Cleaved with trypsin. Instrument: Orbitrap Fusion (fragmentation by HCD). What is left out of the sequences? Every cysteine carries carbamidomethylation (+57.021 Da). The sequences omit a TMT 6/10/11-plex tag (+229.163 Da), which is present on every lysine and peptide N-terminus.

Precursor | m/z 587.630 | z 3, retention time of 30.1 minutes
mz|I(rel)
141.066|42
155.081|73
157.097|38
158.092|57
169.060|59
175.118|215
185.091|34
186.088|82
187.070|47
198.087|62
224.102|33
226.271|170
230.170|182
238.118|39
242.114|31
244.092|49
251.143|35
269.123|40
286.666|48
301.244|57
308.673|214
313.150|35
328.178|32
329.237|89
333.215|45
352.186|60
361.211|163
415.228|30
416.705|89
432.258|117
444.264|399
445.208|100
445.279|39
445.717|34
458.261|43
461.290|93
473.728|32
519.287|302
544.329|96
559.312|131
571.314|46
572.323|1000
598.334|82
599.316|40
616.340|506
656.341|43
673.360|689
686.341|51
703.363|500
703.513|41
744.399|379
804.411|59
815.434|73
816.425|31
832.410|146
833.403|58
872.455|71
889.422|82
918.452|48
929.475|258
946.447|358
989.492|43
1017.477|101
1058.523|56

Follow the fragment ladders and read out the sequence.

With m/z 587.630 and charge 3+, the precursor has a neutral mass of 1759.868 Da.

y series read C-terminus first; origin at water plus a proton (19.018):
y1 175.118: +156.100 = R
y(n) 432.258: +257.140 = a gap that may be R + T (this step gives no order)
y(n) 519.287: +87.029 = S
y(n) 616.340: +97.053 = P
y(n) 673.360: +57.020 = G
y(n) 744.399: +71.039 = A
y(n) 815.434: +71.035 = A
y(n) 872.455: +57.021 = G
y(n) 929.475: +57.020 = G
y(n) 1058.523: +129.048 = E
Between the last y ion and the whole peptide (MH+): 702.35 = residues not identified by this step

We read the b series from the N-terminus, starting from a proton (1.007):
b1 329.237: +328.230 = V with the terminal +229.16
b2 444.264: +115.027 = D
b3 572.323: +128.059 = Q
b4 703.363: +131.040 = M
b5 832.410: +129.047 = E
b6 889.422: +57.012 = G
b7 946.447: +57.025 = G
b8 1017.477: +71.030 = A

From these steps alone: VDQMEGGAAGPS<gap 257.140>R.

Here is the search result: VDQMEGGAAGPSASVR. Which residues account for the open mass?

257.140 = ASV (calculated 257.138)
Calculated mass 1759.873 Da; observed 1759.868 Da.

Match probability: 0.99
Fragment annotation: y1 (175.118); y4 (432.258); y5 (519.287); y6 (616.340); y6 2+ (308.673); y7 (673.360); y8 (744.399); y9 (815.434); y10 (872.455); y11 (929.475); y12 (1058.523); b1 (329.237); b2 (444.264); b3 (572.323); b4 (703.363); b5 (832.410); b6 (889.422); b7 (946.447); b8 (1017.477); y1-NH3 (158.092); y4-NH3 (415.228); y5-H2O 2+ (251.143); y6-H2O (598.334); y6-NH3 (599.316); y7-H2O 2+ (328.178); b4-NH3 (686.341); a1 (301.244); a3 (544.329); a5 (804.411); a7 (918.452); a8 (989.492); int(GP) (155.081); int(PS-CO) (157.097); int(EG-H2O) (169.060); int(PS) (185.091); int(GGA) (186.088); int(EG) (187.070); int(GPS-H2O) (224.102); int(GPS) (242.114); int(DQ) (244.092); int(AGPS) (313.150); whole tag (230.170)